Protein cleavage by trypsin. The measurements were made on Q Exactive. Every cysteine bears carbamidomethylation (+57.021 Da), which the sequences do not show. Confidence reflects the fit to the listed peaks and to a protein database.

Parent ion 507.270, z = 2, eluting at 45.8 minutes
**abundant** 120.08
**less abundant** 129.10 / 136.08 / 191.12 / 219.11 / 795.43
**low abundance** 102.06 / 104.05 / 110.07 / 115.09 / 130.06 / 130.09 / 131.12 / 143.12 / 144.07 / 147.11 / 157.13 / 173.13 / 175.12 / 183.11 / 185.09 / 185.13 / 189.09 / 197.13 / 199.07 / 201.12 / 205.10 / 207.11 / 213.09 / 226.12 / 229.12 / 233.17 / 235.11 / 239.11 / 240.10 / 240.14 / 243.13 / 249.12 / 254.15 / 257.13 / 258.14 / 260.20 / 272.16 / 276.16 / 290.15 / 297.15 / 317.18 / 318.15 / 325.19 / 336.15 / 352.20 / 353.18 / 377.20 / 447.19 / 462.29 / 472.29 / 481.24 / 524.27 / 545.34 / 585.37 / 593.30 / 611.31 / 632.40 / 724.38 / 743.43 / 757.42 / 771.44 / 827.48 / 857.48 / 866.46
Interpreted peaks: 147.11 [y1+]; 276.16 [y2+]; 377.20 [y3+]; 524.27 [y4+]; 611.31 [y5+]; 724.38 [y6+]; 795.43 [y7+]; 866.46 [y8+]; 219.11 [b2+]; 290.15 [b3+]; 129.10 [y1-H2O+]; 130.09 [y1-NH3+]; 258.14 [y2-H2O+]; 593.30 [y5-H2O+]; 297.15 [y5-H2O++]; 191.12 [a2+]; 157.13 [internal AI-CO]; 173.13 [internal IS-CO]; 183.11 [internal IS-H2O]; 185.13 [internal AI]; 201.12 [internal IS]; 207.11 [internal SF-CO]; 235.11 [internal SF]; 249.12 [internal FT]; 254.15 [internal AIS-H2O]; 272.16 [internal AIS]; 318.15 [internal SFT-H2O]; 336.15 [internal SFT]; 102.06 [immonium E]; 120.08 [immonium F]
Match: FAAISFTEK [0.99]
Matched intensity: 67%
Cleavages seen: 8 of 8